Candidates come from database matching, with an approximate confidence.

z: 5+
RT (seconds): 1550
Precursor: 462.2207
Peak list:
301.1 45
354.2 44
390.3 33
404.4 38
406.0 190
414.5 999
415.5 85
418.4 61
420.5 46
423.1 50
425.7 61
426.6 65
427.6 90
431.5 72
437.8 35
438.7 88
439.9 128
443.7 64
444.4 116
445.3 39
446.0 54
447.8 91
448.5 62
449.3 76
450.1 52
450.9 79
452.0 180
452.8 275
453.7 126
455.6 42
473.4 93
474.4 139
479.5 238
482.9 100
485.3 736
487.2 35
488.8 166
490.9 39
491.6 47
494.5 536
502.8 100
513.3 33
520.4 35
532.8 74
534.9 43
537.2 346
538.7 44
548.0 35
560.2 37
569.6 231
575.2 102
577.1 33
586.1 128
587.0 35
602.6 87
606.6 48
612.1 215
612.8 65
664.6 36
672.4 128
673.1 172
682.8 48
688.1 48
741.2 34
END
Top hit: YHNHFHHNQQHPQQPMVK, 99%
Mass error: +0.3 ppm
Bonds covered: 6 of 17
Protein match: RNA-binding protein SRO9 (SRO9, P25567)
Location: 230-247
Protein's organism: Saccharomyces cerevisiae
Order not fixed by the main ion series: Y1-H2, N3-H4, H6-Q10, P12-Q14, P15-K18
Fragment matches: 414.5: y7++; 494.5: b11+++; 537.2: y13+++; 612.1: b14+++; 474.4: y4+; 586.1: y14+++; 672.4: b10++; 482.9: y8++; 301.1: b2+

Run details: The specimen is from Saccharomyces cerevisiae. Recorded for this sample: material: mother cells; treatment: alpha-factor synchronization; time: one cell cycle after G1 release; fraction: fraction 22. Enzyme used for proteolysis: trypsin. Recorded on LTQ Orbitrap. Low-resolution MS/MS; allow 0.5 m/z on fragment masses.